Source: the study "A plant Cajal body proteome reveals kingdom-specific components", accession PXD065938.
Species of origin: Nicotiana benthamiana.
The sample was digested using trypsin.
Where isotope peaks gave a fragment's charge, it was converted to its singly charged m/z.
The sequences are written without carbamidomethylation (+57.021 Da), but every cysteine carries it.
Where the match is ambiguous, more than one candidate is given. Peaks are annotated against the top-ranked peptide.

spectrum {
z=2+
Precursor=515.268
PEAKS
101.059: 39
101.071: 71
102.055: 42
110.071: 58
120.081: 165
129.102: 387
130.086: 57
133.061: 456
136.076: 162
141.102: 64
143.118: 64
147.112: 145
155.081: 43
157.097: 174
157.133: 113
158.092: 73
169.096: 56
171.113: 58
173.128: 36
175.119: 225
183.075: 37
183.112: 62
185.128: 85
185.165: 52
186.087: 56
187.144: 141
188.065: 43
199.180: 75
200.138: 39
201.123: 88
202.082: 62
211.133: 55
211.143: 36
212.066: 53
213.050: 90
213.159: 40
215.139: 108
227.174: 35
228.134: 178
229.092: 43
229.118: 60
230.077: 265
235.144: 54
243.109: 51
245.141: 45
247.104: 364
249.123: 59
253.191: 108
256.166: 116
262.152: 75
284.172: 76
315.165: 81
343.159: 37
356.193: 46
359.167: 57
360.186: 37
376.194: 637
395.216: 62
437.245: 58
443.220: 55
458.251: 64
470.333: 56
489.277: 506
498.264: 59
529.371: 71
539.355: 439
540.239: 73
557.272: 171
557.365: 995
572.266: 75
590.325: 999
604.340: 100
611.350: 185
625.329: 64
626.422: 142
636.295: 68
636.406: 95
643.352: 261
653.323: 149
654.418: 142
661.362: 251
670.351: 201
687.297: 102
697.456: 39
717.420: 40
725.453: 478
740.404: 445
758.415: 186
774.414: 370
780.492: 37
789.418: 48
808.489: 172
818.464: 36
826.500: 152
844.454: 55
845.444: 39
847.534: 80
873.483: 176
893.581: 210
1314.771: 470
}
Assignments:
101.071  immonium Q
133.061  y1
200.138  a2
228.134  b2
229.092  y2-H2O
230.077  y2-NH3
247.104  y2
343.159  y3-NH3
356.193  b3
360.186  y3
443.220  b4
540.239  b5-NH3
557.272  b5
653.323  b6-NH3
670.351  b6
Hits:
1. INQSNLLNN [90%]
Modifications: none; Monoisotopic mass: 1028.5251 Da; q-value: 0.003; Protein match: NAD(P)H-quinone oxidoreductase subunit 4L, chloroplastic (ndhE, Q3C1Q2); Residues: 93-101; Neutral mass: 1028.521 Da; Order not shown by the fragments: I1-N2